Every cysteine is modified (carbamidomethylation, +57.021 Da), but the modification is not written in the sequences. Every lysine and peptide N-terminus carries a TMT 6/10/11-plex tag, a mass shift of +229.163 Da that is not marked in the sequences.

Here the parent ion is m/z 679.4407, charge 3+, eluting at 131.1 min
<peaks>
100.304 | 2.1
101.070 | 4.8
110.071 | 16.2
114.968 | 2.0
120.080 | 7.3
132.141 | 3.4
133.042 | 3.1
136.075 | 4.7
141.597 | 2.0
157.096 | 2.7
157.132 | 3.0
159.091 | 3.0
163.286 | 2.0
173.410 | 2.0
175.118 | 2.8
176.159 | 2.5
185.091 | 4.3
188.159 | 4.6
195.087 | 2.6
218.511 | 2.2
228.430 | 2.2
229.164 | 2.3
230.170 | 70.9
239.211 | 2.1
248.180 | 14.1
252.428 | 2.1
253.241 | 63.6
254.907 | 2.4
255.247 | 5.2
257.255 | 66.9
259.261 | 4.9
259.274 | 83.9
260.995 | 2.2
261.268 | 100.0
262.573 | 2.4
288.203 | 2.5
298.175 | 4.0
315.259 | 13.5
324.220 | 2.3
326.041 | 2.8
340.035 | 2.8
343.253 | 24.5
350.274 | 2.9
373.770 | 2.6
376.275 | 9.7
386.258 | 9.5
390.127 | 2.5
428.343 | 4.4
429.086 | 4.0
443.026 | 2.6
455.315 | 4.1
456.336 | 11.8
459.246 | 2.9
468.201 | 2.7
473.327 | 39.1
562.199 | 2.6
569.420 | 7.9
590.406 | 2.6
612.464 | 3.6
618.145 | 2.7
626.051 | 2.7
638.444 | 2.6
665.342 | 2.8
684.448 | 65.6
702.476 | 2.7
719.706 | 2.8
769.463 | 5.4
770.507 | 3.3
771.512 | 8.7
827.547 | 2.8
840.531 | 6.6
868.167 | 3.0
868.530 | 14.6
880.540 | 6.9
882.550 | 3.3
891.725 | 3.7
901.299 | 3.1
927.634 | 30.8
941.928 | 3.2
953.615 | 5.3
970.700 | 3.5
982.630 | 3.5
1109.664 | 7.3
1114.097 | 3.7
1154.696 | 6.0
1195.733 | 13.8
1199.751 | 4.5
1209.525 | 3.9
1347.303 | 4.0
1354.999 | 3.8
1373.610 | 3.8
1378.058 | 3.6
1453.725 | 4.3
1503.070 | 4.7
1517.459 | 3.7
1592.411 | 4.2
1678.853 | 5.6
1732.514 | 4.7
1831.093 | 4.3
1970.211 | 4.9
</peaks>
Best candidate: IILDPSLQPKPK
Reliability: secure
Modifications: only the fixed ones
Elemental formula: C87[13C]12H169N18[15N]3O23
Monoisotopic mass: 2035.3014 Da
Mass error: -0.5 ppm
Share of listed intensity explained: 34%
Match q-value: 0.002
Protein: Uncharacterized protein (MGAL_10B001926, A0A8B6BMU8)
Taxon: Mytilus galloprovincialis
Residues whose order the peaks leave open: P5-S6, L7-Q8, P9-K10
Matched peaks:
m/z 101.070: Q immonium
m/z 230.170: cleaved tag
m/z 298.175: PSL internal
m/z 315.259: a1
m/z 343.253: b1
m/z 376.275: y1
m/z 428.343: a2
m/z 455.315: y2-H2O
m/z 456.336: b2
m/z 473.327: y2
m/z 569.420: b3
m/z 684.448: b4
m/z 840.531: a6
m/z 868.530: b6
m/z 880.540: PSLQPK internal
m/z 927.634: y4
m/z 1109.664: b8

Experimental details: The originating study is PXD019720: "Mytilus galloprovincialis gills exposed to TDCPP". Species: Mytilus galloprovincialis. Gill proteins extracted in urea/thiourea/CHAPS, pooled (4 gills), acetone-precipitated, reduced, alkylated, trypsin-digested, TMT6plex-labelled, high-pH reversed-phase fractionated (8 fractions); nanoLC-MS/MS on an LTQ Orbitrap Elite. The sample: run type: fraction series; material: gills; mixed conditions: control, solvent control (acetone) and TDCPP 10 µg/L at 7 and 28 days; extract: high pH reversed-phase peptide fraction; fraction: fraction 8. Digestion was done with trypsin. Tandem mass spectra were obtained on LTQ Orbitrap Elite.